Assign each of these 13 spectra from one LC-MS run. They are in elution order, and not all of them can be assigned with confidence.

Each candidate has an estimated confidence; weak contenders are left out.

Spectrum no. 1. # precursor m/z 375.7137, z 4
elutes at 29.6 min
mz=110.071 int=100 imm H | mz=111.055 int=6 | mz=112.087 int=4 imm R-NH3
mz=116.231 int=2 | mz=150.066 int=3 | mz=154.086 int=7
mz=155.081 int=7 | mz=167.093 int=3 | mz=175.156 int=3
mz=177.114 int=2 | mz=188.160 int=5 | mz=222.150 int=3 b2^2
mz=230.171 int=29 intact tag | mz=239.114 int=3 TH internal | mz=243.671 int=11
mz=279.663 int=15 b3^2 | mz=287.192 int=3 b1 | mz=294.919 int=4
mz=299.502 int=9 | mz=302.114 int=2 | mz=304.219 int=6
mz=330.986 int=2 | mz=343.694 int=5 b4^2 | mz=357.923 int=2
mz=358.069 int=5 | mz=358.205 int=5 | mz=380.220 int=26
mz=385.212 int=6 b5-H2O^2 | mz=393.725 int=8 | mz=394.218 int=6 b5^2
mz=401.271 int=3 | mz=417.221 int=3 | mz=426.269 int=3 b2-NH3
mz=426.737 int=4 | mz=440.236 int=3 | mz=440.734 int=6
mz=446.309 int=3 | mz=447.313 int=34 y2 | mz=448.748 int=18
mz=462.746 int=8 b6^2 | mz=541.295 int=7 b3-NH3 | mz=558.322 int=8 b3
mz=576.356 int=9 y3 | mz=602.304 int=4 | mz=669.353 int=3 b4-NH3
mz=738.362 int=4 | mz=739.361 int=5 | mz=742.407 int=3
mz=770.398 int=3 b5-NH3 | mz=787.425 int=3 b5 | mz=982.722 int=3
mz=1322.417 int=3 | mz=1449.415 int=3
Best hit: (+229.16)-GRDQTHEAK(+229.16) (confidence 99%)
Calculated mass: 1498.8258 Da
Mass error: -0.1 ppm
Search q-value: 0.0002
Observed mass: 1498.826 Da
Residues the ladder does not order: A8-K9

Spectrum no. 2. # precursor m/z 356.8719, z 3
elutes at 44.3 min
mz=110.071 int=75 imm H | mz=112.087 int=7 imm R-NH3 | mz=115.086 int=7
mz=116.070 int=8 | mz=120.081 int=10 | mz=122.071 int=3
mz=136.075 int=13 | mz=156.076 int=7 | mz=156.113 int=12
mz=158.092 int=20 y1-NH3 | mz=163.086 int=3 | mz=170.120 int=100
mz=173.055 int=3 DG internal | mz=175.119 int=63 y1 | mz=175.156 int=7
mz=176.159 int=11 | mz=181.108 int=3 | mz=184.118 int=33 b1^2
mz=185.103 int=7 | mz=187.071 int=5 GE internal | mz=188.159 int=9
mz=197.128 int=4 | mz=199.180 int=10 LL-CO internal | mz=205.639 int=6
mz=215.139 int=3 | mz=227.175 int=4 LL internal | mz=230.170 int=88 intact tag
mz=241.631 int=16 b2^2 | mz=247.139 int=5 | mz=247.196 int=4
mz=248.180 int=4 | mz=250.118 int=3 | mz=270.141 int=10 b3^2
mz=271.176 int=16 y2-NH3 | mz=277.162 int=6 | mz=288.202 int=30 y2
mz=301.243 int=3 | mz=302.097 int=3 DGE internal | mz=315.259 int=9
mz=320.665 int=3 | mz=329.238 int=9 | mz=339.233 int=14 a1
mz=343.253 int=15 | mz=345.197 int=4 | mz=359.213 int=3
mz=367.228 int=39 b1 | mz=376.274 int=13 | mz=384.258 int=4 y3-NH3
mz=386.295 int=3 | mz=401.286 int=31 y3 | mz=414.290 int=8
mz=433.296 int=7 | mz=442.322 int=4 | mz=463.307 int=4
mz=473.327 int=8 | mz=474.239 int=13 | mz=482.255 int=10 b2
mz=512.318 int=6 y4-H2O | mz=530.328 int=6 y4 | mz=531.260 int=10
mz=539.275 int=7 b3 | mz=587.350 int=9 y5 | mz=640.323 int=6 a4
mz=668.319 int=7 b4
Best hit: (+229.16)-HDGELLR (confidence 99%)
Calculated mass: 1067.5926 Da
Mass error: +1.1 ppm
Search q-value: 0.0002
Observed mass: 1067.594 Da
Residues the ladder does not order: none

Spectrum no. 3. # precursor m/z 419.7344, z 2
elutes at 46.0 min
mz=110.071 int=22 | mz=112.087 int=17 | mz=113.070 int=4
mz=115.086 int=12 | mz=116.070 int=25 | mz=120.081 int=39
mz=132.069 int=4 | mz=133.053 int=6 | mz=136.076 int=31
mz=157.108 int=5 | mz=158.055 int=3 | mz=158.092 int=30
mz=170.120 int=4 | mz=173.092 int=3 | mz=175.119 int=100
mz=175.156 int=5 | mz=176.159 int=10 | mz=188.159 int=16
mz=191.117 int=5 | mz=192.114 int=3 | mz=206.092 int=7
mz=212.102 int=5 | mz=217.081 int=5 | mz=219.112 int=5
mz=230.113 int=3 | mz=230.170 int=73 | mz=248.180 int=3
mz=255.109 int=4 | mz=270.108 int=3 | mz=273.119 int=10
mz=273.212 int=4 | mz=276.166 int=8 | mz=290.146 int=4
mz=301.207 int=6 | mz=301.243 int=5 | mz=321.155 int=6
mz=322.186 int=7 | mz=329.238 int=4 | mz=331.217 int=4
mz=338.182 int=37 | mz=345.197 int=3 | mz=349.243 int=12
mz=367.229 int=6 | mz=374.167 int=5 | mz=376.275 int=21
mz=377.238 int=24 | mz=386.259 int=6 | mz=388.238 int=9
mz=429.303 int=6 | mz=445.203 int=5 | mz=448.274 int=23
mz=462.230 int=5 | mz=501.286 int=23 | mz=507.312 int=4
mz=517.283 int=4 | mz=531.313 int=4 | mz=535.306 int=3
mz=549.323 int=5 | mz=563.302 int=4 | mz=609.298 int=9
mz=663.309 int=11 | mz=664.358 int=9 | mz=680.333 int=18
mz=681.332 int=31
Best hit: unassigned
Observed mass: 837.454 Da

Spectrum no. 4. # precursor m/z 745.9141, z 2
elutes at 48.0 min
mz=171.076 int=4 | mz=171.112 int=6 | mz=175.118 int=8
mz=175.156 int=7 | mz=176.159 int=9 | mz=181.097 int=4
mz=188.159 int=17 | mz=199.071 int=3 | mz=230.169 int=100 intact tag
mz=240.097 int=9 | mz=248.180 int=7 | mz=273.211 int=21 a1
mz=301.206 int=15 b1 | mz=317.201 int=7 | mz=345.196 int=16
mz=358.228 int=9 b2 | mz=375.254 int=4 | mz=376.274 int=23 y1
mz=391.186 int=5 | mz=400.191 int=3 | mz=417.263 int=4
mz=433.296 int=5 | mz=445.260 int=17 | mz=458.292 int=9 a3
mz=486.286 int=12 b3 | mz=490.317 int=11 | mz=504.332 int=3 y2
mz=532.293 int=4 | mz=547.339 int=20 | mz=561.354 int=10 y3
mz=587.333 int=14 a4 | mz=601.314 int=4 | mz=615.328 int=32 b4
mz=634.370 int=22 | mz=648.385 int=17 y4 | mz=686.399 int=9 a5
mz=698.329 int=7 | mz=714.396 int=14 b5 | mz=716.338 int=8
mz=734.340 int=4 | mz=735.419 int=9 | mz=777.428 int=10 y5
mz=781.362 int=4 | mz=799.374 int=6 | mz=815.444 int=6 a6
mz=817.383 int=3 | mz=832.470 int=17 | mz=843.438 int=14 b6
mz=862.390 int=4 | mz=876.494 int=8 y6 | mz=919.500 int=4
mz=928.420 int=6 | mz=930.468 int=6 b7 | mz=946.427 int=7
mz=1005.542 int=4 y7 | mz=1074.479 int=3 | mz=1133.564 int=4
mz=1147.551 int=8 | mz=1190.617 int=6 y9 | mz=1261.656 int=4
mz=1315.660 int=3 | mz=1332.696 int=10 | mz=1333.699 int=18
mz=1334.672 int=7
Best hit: (+229.16)-AGQEVESGQK(+229.16) (confidence 99%)
Calculated mass: 1489.8142 Da
Mass error: -0.4 ppm
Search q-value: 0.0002
Observed mass: 1489.814 Da
Residues the ladder does not order: none

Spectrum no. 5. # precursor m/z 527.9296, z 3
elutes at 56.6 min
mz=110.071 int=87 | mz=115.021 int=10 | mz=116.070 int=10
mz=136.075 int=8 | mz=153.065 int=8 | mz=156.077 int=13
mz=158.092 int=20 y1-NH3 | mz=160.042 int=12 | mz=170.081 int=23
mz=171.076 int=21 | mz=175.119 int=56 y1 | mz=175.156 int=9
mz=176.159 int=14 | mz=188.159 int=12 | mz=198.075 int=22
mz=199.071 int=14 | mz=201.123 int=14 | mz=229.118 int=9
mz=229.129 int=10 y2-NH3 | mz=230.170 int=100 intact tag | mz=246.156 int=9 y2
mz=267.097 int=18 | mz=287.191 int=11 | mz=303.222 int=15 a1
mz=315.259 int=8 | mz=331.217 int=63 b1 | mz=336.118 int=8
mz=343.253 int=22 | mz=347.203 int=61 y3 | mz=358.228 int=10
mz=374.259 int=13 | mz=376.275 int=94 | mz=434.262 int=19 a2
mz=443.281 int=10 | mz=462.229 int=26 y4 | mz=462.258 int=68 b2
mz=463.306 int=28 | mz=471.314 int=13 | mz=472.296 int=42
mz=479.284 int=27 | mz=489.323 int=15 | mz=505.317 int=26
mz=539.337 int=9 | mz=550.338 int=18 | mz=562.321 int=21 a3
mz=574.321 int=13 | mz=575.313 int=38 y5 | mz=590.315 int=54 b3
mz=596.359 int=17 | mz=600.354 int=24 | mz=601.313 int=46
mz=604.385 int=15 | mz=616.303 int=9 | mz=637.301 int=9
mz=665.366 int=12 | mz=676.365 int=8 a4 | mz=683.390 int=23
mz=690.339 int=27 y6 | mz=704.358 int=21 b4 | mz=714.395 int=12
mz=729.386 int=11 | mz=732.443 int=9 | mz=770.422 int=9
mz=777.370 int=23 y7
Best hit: (+229.16)-TMQNTSDLDTAR (confidence 99%)
Calculated mass: 1580.7667 Da
Mass error: +0.2 ppm
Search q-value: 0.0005
Observed mass: 1580.767 Da
Residues the ladder does not order: none

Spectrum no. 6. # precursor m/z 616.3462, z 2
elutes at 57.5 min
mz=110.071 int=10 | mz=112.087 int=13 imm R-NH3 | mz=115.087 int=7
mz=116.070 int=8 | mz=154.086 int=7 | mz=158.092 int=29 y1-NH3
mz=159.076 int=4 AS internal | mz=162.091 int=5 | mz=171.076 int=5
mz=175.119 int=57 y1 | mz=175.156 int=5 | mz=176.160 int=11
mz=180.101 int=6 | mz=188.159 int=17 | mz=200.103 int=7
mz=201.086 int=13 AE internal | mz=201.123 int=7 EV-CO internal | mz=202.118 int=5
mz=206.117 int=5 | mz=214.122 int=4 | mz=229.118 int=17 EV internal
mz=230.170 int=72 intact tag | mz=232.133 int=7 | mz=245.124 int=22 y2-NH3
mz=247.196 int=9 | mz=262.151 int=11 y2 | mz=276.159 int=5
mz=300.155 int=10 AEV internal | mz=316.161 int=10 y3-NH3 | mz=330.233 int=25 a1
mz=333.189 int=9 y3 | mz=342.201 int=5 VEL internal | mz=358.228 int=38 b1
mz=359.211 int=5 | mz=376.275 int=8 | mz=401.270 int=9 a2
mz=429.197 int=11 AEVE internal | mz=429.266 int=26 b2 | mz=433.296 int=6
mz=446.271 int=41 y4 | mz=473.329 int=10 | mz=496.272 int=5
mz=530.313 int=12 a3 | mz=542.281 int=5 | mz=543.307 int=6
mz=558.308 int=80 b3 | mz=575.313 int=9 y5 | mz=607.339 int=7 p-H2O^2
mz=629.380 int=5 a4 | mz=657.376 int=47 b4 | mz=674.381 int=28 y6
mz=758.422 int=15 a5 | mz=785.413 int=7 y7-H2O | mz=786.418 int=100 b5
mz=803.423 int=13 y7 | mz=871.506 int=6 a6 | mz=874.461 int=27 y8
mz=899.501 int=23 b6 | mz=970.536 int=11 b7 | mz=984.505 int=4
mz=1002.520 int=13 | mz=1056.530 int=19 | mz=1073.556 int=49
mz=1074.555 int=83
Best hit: (+229.16)-QAEVELASR (confidence 99%)
Calculated mass: 1230.6771 Da
Mass error: +0.6 ppm
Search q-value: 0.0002
Observed mass: 1230.678 Da
Residues the ladder does not order: none

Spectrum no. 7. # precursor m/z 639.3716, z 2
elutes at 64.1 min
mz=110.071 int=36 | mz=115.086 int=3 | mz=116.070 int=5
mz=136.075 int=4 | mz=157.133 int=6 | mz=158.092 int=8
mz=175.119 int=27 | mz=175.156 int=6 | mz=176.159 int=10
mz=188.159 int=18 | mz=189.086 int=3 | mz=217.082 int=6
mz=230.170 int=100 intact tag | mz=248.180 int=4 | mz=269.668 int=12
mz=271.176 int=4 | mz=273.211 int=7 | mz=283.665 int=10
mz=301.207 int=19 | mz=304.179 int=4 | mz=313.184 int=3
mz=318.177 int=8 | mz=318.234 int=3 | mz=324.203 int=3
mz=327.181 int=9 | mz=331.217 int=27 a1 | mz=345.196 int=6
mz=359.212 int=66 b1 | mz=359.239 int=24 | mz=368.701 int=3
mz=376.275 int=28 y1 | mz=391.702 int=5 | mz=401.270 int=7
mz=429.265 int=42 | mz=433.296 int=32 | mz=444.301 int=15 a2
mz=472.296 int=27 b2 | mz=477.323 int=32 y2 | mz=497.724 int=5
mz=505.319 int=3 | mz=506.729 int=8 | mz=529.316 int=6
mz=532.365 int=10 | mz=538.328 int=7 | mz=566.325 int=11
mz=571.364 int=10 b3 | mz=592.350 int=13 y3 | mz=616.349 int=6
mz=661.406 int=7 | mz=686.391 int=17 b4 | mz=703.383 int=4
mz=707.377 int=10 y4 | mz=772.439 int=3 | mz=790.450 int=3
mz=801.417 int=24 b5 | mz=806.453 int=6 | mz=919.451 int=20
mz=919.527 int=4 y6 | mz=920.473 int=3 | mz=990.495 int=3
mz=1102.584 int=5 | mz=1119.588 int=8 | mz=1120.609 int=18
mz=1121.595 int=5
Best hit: (+229.16)-EIVDDTK(+229.16) (confidence 99%)
Calculated mass: 1276.7280 Da
Mass error: +0.5 ppm
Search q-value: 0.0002
Observed mass: 1276.729 Da
Residues the ladder does not order: none

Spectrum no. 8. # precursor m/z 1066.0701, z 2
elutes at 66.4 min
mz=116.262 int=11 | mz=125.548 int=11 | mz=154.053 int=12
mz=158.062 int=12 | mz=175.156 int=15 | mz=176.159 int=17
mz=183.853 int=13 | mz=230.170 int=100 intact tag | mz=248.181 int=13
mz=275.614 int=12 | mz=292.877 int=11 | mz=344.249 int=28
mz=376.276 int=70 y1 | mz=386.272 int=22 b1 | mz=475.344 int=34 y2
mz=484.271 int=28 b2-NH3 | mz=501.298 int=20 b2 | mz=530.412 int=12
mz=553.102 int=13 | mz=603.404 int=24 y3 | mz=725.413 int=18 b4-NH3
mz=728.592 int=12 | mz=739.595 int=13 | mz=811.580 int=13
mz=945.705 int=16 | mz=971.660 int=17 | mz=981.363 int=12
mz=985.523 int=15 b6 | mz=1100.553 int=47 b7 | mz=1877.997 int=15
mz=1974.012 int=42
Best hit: (+229.16)-RDIQENDEEAVQVK(+229.16) (confidence 99%)
Calculated mass: 2130.1323 Da
Mass error: -3.1 ppm
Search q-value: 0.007
Observed mass: 2130.126 Da
Residues the ladder does not order: I3-N6, E8-V11

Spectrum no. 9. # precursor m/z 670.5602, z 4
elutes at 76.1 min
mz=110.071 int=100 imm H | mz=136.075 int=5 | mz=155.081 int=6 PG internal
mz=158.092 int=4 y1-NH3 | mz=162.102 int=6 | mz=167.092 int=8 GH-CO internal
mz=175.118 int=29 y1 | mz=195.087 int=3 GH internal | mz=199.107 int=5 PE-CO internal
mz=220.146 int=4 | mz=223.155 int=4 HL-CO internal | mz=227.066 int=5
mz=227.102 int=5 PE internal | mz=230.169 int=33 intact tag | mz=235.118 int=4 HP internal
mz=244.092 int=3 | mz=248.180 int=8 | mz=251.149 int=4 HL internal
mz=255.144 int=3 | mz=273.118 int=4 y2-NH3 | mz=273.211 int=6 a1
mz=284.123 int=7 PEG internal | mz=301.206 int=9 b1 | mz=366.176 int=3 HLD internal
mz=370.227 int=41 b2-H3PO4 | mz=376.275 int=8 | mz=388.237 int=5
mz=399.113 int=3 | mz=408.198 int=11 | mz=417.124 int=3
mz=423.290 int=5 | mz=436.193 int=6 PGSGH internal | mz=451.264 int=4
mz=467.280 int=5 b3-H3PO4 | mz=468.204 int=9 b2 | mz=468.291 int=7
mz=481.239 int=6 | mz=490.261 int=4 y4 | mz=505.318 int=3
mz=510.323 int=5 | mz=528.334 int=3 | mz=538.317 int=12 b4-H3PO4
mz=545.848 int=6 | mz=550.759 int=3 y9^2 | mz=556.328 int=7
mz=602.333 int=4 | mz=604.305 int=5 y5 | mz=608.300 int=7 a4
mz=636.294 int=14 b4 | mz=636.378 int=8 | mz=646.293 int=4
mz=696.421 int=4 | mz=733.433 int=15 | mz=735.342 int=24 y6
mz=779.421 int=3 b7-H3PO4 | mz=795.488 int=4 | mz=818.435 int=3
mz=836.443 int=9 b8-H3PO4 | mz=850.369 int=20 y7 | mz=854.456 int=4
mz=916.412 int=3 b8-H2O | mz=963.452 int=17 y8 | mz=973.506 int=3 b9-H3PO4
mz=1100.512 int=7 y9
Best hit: (+229.16)-AS(+79.97)PAPGSGHPEGPGAHLDMNSLDR (confidence 99%)
Calculated mass: 2678.2111 Da
Mass error: +0.2 ppm
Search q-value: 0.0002
Observed mass: 2678.212 Da
Residues the ladder does not order: P3-A4, P5-A15, S21-D23

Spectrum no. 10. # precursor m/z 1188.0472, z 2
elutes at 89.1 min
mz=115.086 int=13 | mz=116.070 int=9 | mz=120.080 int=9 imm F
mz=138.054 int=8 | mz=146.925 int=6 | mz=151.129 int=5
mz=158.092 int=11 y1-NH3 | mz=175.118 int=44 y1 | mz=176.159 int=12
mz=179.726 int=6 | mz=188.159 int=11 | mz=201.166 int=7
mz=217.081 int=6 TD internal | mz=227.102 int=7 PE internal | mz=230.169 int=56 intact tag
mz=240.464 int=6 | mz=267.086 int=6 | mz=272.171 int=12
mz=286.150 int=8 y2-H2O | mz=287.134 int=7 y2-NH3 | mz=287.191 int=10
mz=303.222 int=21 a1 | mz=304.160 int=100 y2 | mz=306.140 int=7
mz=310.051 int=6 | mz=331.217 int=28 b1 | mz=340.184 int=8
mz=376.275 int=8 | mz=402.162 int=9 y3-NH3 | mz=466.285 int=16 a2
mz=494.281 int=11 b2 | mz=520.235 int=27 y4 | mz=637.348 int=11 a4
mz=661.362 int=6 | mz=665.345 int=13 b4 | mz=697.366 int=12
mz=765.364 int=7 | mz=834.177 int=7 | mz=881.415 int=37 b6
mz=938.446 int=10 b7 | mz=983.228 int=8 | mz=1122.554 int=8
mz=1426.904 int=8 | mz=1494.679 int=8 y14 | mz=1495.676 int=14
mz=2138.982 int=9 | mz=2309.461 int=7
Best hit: (+229.16)-TYGNTDGPETGFSAIDTDER (confidence 90%)
Calculated mass: 2374.0764 Da
Mass error: +1.5 ppm
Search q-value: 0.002
Observed mass: 2374.080 Da
Residues the ladder does not order: G3-N4, T5-D6, P8-D16, T17-D18

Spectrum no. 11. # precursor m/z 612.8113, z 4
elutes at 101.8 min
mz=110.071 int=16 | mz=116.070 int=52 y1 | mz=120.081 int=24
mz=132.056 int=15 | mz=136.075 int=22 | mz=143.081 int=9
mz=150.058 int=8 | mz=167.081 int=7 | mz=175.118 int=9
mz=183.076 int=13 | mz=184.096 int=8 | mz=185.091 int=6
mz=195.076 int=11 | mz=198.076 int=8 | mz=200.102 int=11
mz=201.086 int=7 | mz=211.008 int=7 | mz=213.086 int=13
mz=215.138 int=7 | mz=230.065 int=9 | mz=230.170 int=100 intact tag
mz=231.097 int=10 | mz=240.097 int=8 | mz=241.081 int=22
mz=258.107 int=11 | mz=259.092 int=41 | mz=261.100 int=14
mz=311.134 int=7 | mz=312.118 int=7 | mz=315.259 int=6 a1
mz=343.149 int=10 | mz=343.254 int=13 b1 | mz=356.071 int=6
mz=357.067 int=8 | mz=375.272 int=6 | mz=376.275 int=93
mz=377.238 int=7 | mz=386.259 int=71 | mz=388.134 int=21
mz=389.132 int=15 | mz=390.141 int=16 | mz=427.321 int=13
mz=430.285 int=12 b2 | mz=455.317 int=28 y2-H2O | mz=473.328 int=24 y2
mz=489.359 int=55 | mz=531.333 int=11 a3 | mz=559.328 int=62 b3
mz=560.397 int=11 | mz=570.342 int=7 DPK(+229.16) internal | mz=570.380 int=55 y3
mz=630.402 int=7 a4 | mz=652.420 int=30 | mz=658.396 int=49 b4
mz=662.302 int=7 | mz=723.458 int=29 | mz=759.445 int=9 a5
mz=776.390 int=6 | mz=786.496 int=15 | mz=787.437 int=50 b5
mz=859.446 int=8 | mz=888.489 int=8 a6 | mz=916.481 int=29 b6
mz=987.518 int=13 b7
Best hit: (+229.16)-LSEVEEAQEASMETDPK(+229.16)P (confidence 99%)
Calculated mass: 2447.2143 Da
Mass error: +0.7 ppm
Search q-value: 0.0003
Observed mass: 2447.216 Da
Residues the ladder does not order: Q8-D15

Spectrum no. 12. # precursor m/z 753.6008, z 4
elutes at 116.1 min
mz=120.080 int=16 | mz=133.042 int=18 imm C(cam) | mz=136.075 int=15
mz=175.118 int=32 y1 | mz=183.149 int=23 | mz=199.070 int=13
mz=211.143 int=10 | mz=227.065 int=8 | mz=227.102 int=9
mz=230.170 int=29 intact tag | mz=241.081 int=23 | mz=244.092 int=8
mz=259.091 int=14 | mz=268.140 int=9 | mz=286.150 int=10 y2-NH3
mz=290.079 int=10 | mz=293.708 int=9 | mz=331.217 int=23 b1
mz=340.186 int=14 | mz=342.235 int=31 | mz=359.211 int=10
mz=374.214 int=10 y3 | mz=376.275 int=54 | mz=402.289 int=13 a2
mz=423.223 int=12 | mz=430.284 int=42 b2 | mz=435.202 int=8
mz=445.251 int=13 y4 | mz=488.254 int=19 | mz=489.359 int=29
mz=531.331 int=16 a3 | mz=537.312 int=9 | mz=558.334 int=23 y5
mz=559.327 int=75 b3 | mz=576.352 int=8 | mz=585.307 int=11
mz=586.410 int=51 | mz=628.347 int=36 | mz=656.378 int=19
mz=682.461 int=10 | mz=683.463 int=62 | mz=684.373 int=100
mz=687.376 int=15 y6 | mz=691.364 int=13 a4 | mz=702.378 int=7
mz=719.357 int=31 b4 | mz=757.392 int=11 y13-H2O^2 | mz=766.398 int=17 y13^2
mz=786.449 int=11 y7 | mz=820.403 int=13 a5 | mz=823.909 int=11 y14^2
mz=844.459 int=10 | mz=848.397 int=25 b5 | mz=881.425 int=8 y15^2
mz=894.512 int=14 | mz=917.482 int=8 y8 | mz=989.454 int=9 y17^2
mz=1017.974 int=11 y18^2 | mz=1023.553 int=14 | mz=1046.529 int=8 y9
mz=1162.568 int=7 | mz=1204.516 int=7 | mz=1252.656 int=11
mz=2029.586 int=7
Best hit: (+229.16)-TVEC(+57.02)EEGSEDDESLREMVELAAQR (confidence 99%)
Calculated mass: 3010.3698 Da
Mass error: +1.4 ppm
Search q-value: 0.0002
Observed mass: 3010.374 Da
Residues the ladder does not order: S8-E9, E12-R15, A22-Q23

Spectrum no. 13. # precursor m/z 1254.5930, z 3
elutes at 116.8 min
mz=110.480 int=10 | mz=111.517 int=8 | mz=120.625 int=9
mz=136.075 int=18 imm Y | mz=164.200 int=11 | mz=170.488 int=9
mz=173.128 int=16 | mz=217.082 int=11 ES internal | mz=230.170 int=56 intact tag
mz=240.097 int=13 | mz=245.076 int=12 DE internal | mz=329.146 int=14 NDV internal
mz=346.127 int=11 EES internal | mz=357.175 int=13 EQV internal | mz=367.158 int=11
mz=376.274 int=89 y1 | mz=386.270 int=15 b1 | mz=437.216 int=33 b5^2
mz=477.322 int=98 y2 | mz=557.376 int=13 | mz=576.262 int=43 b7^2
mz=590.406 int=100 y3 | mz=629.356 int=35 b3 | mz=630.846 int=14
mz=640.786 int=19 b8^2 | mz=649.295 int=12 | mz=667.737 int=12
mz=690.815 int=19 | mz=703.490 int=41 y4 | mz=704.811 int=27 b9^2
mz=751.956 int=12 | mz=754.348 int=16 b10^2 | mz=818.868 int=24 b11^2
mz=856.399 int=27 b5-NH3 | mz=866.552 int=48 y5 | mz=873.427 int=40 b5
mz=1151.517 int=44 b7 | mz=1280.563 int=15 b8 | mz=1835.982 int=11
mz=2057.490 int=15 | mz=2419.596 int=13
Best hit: (+229.16)-RQDEDYDEQVEESLQDEDDNDVYILTK(+229.16) (confidence 99%)
Calculated mass: 3760.7481 Da
Mass error: +2.4 ppm
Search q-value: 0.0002
Observed mass: 3760.757 Da
Residues the ladder does not order: Q2-D3, E4-D5, Y6-D7, E12-V22

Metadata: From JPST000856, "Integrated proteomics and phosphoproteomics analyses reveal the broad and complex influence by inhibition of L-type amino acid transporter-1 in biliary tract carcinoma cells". Organism of origin: Homo sapiens. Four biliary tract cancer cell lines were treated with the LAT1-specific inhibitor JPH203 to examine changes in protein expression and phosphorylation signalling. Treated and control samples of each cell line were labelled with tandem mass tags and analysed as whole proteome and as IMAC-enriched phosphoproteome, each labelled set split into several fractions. Recorded for this sample: strain: KKU-213; material: biliary tract cancer cells; extract: whole proteome. Proteolysis: trypsin. Acquisition was done on Q Exactive.